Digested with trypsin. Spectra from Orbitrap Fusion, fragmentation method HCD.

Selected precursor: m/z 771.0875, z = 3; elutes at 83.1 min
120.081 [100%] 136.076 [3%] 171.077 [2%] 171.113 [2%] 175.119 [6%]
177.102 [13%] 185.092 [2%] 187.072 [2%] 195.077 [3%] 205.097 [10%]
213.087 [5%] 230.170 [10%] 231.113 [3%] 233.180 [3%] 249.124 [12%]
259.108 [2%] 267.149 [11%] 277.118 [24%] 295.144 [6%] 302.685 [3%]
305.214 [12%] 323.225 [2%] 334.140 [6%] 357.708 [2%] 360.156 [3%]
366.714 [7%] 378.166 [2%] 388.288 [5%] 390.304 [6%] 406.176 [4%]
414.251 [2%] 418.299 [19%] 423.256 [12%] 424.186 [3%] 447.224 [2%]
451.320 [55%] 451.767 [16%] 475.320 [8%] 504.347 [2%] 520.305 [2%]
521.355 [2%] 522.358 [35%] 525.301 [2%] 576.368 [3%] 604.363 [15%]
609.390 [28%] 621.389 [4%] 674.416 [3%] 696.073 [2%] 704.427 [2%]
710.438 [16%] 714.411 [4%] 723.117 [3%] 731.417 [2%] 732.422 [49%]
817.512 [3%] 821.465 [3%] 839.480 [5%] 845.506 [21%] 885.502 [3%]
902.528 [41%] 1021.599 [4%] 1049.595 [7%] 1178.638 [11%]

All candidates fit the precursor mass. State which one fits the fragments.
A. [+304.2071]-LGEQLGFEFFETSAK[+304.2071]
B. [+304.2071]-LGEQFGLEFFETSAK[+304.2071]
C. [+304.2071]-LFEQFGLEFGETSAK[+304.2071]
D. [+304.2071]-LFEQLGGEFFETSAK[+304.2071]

The answer is A. Number of matched b and y ions: 13 for A, 11 for B, 6 for C and 8 for D.

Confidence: 99%
What each peak is: 451.320 -> y1; 522.358 -> y2; 609.390 -> y3; 710.438 -> y4; 839.480 -> y5; 418.299 -> b1; 475.320 -> b2; 604.363 -> b3; 732.422 -> b4; 845.506 -> b5; 902.528 -> b6; 1049.595 -> b7; 1178.638 -> b8; 504.347 -> y2-H2O; 821.465 -> y5-H2O; 714.411 -> b4-H2O; 885.502 -> b6-NH3; 390.304 -> a1; 576.368 -> a3; 704.427 -> a4; 817.512 -> a5; 1021.599 -> a7; 171.113 -> internal LG; 177.102 -> internal GF-CO; 187.072 -> internal GE; 205.097 -> internal GF; 249.124 -> internal FE-CO; 259.108 -> internal FE-H2O; 267.149 -> internal FF-CO; 277.118 -> internal FE; 295.144 -> internal FF; 334.140 -> internal GFE; 360.156 -> internal FET-H2O; 378.166 -> internal FET; 406.176 -> internal FEF-H2O; 424.186 -> internal FEF; 447.224 -> internal LGFE; 120.081 -> immonium F; 305.214 -> tag ion